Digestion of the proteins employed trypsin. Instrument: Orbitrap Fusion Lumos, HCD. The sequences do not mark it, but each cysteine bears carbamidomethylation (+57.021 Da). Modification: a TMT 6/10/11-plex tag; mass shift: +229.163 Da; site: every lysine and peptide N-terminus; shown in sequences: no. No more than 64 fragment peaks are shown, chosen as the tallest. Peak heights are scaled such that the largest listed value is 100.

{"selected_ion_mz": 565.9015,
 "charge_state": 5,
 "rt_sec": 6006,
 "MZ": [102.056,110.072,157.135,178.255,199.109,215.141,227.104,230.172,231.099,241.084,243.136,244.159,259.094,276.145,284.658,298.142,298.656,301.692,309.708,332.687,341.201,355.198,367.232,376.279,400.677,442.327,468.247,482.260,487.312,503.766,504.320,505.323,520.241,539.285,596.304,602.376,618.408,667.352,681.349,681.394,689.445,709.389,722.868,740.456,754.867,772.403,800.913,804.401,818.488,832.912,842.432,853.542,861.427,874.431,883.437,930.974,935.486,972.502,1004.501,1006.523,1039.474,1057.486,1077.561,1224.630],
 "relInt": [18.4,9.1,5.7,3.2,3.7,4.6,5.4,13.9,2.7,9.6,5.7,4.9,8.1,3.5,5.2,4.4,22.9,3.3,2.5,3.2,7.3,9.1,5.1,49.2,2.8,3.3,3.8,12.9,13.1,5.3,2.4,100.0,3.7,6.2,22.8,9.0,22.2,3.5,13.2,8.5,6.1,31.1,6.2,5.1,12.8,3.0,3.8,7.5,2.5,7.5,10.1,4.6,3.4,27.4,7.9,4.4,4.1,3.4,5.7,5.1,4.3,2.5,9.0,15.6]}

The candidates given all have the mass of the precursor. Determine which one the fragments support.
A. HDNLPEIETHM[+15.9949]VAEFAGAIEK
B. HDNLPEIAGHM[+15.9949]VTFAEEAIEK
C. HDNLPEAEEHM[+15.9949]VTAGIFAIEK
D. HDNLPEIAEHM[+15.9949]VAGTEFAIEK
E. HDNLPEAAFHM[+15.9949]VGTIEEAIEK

Choice E, HDNLPEAAFHM[+15.9949]VGTIEEAIEK. Tally of matched b and y ions: 13 for A, 15 for B, 15 for C, 14 for D and 25 for E.

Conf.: almost certain, 99%
Labelled peaks: 102.06: immonium E; 110.07: immonium H; 199.11: int. PE-CO; 215.14: int. TI; 227.10: int. PE; 230.17: intact tag; 231.10: int. EE-CO; 241.08: int. EE-H2O; 243.14: int. IE; 244.16: y2-H2O^2; 259.09: int. EE; 298.14: int. PEA; 298.66: b3^2; 309.71: y3^2; 355.20: b4^2; 367.23: b1; 376.28: y1; 468.25: b6^2; 482.26: b2; 487.31: y2-H2O; 503.77: b7^2; 505.32: y2; 539.29: b8^2; 596.30: b3; 618.41: y3; 681.35: b10^2; 681.39: a4; 689.45: y4; 709.39: b4; 754.87: b11^2; 804.40: b12^2; 818.49: y5; 832.91: b13^2; 874.43: b14-H2O^2; 883.44: b14^2; 930.97: b15-H2O^2; 935.49: b6; 1004.50: b16^2; 1006.52: b7; 1077.56: b8; 1224.63: b9